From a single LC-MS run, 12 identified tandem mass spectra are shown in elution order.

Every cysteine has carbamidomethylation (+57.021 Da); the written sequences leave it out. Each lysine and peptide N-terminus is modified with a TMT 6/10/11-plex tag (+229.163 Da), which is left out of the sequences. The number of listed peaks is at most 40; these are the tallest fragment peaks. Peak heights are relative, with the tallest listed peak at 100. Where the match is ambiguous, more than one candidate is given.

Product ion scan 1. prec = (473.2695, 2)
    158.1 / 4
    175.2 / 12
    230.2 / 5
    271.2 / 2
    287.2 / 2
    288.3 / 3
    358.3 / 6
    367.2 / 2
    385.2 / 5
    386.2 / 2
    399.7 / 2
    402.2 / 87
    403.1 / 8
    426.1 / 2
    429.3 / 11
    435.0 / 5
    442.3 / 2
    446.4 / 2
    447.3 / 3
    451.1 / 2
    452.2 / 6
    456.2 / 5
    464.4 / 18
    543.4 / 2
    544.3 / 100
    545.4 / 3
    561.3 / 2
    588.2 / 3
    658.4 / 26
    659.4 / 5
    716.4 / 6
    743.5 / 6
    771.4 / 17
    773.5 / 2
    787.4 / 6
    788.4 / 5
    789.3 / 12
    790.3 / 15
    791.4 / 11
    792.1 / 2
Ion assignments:
  175.2 y1
  288.3 y2
  402.2 y3
  588.2 y5
  287.2 b1
  358.3 b2
  429.3 b3
  544.3 b4
  658.4 b5
  771.4 b6
  158.1 y1-NH3
  385.2 y3-NH3
  743.5 a6
  464.4 prec-H2O(2+)
  403.1 y3 13C
  545.4 b4 13C
Peptide: GAADNLR, 99%
Calculated mass: 944.5242 Da

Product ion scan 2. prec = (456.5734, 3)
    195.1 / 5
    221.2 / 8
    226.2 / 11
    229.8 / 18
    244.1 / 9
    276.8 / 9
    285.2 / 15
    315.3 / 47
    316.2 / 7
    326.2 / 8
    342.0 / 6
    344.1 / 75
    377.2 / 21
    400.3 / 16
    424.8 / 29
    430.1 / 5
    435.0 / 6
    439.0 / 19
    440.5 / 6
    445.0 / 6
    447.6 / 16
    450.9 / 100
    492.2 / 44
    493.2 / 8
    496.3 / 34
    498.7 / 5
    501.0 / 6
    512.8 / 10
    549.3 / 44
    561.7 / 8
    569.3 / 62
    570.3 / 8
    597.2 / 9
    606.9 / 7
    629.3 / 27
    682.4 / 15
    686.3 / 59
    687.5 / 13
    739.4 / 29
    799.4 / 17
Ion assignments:
  377.2 y3
  492.2 y4
  629.3 y5
  315.3 y5(2+)
  686.3 y6
  799.4 y7
  400.3 y7(2+)
  512.8 y9(2+)
  569.3 b3
  285.2 b3(2+)
  682.4 b4
  739.4 b5
  439.0 b6(2+)
  496.3 b7(2+)
  561.7 b8(2+)
  597.2 b9(2+)
  344.1 b1 or y6(2+)
  450.9 prec-H2O(3+)
  493.2 y4 13C
  570.3 b3 13C
  687.5 y6 13C
Peptide: NPQLGHDMAR, 99%
Calculated mass: 1366.6979 Da

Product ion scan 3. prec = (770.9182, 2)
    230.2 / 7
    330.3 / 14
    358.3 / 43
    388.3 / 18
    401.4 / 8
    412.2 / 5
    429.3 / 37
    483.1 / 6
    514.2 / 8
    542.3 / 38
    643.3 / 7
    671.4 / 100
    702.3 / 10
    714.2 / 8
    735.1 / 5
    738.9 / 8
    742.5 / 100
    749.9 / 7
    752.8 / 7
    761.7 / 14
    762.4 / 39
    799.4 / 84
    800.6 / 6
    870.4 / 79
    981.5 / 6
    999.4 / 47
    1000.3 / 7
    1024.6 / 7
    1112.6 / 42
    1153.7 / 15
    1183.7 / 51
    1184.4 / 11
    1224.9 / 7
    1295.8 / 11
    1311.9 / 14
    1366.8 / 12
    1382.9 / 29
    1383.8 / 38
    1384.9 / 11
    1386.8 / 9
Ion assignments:
  388.3 y4
  702.3 y7
  799.4 y8
  870.4 y9
  999.4 y10
  1112.6 y11
  1183.7 y12
  358.3 b1
  429.3 b2
  542.3 b3
  671.4 b4
  742.5 b5
  1024.6 b8
  1153.7 b9
  1224.9 b10
  1295.8 b11
  1366.8 b12
  981.5 y10-H2O
  412.2 b2-NH3
  330.3 a1
  401.4 a2
  643.3 a4
  762.4 prec-H2O(2+)
  1000.3 y10 13C
Peptide: QALEAPGQEAAAR, 99%
Calculated mass: 1539.8208 Da

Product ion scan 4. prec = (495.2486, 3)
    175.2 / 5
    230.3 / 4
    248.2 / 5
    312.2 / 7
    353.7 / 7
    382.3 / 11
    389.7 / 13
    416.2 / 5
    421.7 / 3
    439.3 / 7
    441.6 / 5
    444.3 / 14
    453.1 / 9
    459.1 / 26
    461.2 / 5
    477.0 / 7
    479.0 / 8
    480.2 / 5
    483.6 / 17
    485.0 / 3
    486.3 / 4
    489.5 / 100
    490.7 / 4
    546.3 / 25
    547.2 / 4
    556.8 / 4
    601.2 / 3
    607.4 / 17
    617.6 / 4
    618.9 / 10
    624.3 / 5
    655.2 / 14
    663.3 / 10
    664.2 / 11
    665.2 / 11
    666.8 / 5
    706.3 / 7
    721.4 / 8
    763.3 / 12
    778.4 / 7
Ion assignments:
  175.2 y1
  312.2 y2
  546.3 y4
  706.3 y5
  353.7 y5(2+)
  763.3 y6
  382.3 y6(2+)
  439.3 y7(2+)
  444.3 b2
  607.4 b3
  721.4 b4
  778.4 b5
  389.7 b5(2+)
  655.2 b9(2+)
  489.5 prec-H2O(3+)
  547.2 y4 13C
Peptide: LTYNGCSFHR, 99%
Calculated mass: 1482.7241 Da

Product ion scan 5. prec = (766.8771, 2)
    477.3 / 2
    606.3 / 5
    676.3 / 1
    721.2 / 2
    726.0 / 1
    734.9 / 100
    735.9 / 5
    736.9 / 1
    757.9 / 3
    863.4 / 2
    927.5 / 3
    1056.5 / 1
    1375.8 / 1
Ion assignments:
  477.3 y2
  606.3 y3
  927.5 b6
  1056.5 b7
  757.9 prec-H2O(2+)
Peptide: ACFGM[Oxidation]DETK, 90%
Calculated mass: 1531.7416 Da

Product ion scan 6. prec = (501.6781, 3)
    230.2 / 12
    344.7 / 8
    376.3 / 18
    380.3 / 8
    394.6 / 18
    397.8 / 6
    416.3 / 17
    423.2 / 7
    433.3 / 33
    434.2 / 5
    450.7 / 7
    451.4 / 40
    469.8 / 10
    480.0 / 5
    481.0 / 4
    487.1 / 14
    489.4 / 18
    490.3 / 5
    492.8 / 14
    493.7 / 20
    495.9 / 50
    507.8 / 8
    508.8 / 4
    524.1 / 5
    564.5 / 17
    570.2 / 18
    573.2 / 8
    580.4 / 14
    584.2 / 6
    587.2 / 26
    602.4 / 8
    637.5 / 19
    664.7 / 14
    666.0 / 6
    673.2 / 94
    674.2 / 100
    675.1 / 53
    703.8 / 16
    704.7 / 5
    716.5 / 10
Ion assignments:
  376.3 y1
  489.4 y2
  602.4 y3
  716.5 y4
  587.2 y6(2+)
  394.6 b3(2+)
  451.4 b4(2+)
  507.8 b5(2+)
  564.5 b6(2+)
  495.9 prec-H2O(3+)
  490.3 y2 13C
Peptide: TKVNLLK, 99%
Calculated mass: 1502.0164 Da

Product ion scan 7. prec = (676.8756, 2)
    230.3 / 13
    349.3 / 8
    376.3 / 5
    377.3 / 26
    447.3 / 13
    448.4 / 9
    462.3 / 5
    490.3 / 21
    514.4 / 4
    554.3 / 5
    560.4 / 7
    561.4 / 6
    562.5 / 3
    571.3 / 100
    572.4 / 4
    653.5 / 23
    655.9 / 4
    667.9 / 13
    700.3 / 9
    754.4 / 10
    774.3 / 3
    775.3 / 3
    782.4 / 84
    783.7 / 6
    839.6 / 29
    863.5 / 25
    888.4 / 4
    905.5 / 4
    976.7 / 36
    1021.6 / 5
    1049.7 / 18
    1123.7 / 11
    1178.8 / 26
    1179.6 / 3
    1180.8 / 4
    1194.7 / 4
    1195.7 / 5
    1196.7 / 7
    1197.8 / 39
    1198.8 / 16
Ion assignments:
  514.4 y4
  571.3 y5
  700.3 y6
  863.5 y7
  976.7 y8
  377.3 b1
  490.3 b2
  653.5 b3
  782.4 b4
  839.6 b5
  1049.7 b7
  1178.8 b8
  554.3 y5-NH3
  349.3 a1
  462.3 a2
  754.4 a4
  1021.6 a7
  667.9 prec-H2O(2+)
  572.4 y5 13C
  1179.6 b8 13C
Peptide: FLYEGPIER, 99%
Calculated mass: 1351.7339 Da

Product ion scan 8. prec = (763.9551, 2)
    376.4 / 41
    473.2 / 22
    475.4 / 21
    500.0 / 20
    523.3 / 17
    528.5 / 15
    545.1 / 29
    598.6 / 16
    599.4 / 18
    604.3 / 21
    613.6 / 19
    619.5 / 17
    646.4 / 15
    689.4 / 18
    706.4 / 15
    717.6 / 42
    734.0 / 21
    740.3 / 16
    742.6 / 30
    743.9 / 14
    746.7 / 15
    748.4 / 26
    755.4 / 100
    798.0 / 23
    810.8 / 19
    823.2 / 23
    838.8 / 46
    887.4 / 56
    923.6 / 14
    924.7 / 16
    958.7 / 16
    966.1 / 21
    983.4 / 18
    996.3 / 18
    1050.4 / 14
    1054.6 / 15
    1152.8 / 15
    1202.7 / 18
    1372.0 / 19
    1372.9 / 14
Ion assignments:
  376.4 y1
  475.4 y2
  689.4 y4
  923.6 y6
  1054.6 y7
  473.2 b3
  604.3 b4
  755.4 prec-H2O(2+)
Peptide: TAAMYATLVK, 99%
Calculated mass: 1525.8944 Da

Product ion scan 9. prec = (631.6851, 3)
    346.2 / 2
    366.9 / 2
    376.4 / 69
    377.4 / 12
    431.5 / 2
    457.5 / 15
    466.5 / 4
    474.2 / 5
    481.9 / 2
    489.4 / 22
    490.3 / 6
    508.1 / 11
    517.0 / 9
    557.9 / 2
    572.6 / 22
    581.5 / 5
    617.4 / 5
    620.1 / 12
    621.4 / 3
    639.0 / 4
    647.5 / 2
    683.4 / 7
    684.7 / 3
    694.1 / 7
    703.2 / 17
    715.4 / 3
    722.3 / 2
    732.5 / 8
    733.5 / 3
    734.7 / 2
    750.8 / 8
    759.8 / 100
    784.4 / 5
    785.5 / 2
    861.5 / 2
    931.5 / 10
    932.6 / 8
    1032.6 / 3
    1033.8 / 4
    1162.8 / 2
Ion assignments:
  376.4 y1
  489.4 y2
  617.4 y3
  732.5 y4
  366.9 y4(2+)
  861.5 y5
  481.9 y6(2+)
  683.4 b4
  784.4 b5
  931.5 b6
  466.5 b6(2+)
  1032.6 b7
  517.0 b7(2+)
  581.5 b8(2+)
  639.0 b9(2+)
  703.2 b10(2+)
  759.8 b11(2+)
  715.4 y4-NH3
  508.1 b7-H2O(2+)
  457.5 b6-H2O(2+) or b2
  750.8 b11-H2O(2+) or b11-NH3(2+)
  377.4 y1 13C
  490.3 y2 13C
  733.5 y4 13C
  785.5 b5 13C
Peptide: NLPETFTEDQLK, 99%
Calculated mass: 1892.0297 Da

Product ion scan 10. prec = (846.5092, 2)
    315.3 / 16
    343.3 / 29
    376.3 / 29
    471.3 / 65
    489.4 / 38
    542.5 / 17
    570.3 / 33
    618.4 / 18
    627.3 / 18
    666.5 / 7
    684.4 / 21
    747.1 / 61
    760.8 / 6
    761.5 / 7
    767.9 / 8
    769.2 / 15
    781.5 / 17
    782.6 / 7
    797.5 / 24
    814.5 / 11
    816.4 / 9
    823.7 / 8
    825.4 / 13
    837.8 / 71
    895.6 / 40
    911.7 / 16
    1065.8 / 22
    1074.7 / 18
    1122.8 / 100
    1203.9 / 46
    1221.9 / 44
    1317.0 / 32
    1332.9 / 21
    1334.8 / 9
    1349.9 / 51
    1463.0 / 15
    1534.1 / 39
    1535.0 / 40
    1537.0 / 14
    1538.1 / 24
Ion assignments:
  376.3 y1
  489.4 y2
  618.4 y3
  781.5 y4
  895.6 y5
  1065.8 y7
  1122.8 y8
  1221.9 y9
  1349.9 y10
  343.3 b1
  471.3 b2
  570.3 b3
  627.3 b4
  684.4 b5
  797.5 b6
  911.7 b7
  1074.7 b8
  1203.9 b9
  1317.0 b10
  1332.9 y10-NH3
  666.5 b5-H2O
  315.3 a1
  542.5 a3
  837.8 prec-H2O(2+)
  782.6 y4 13C
Peptide: IQVGGINYELK, 99%
Calculated mass: 1691.0024 Da

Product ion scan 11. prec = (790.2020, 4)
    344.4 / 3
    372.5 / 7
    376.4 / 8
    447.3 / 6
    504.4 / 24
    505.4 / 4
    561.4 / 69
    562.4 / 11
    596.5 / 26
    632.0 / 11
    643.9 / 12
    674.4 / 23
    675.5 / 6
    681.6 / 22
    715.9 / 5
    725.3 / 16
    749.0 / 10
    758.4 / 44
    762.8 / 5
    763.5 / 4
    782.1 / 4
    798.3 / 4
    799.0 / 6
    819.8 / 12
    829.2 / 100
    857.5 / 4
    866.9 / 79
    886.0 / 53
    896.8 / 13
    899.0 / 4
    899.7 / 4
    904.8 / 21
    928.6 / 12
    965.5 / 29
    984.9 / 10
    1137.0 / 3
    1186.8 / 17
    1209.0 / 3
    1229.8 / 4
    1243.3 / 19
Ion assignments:
  376.4 y1
  447.3 y2
  504.4 y3
  561.4 y4
  674.4 y5
  1229.8 y10
  782.1 y13(2+)
  899.0 y15(2+)
  372.5 b4(2+)
  596.5 b8(2+)
  632.0 b9(2+)
  681.6 b10(2+)
  762.8 b11(2+)
  896.8 b14(2+)
  965.5 b15(2+)
  643.9 b15(3+)
  758.4 b18(3+)
  829.2 b20(3+)
  866.9 b21(3+)
  904.8 b23(3+)
  928.6 b24(3+)
  725.3 b17(3+) or b4-H2O
  505.4 y3 13C
  562.4 y4 13C
  675.5 y5 13C
Peptide: RELDYLGDAVYAPVHPFVVILGGAK, 99%
Calculated mass: 3156.7741 Da

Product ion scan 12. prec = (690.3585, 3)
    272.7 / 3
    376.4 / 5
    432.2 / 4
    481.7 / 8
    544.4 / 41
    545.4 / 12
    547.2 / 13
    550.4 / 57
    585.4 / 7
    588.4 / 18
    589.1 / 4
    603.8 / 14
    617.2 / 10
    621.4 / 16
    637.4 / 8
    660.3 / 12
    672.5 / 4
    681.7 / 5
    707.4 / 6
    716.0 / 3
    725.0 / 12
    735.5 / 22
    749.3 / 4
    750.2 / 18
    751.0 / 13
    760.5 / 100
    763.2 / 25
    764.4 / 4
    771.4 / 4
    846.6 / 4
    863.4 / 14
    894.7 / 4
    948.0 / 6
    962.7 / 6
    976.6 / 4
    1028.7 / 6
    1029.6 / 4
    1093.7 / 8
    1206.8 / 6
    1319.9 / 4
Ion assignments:
  550.4 y4
  621.4 y5
  735.5 y6
  863.4 y7
  432.2 y7(2+)
  976.6 y8
  660.3 y11(2+)
  637.4 b3
  962.7 b6
  1093.7 b7
  547.2 b7(2+)
  1206.8 b8
  603.8 b8(2+)
  725.0 b10(2+)
  760.5 b11(2+)
  948.0 b14(2+)
  716.0 b10-H2O(2+)
Peptide: FM[Oxidation]ILPDMLQNAPMFR, 99%
Calculated mass: 2068.0511 Da

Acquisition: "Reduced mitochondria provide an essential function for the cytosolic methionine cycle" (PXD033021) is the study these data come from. Biological source: Paratrimastix pyriformis. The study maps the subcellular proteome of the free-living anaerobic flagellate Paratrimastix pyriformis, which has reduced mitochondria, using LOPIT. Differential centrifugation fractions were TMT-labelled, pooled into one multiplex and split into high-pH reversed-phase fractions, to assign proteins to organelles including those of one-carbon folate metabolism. The sample: material: cells; tmt channels: differential centrifugation subcellular fractions (LOPIT). The digest was prepared with trypsin. The fragmentation method was CID, and the measurements were made on Orbitrap Fusion. Fragment tolerance: 0.5 m/z.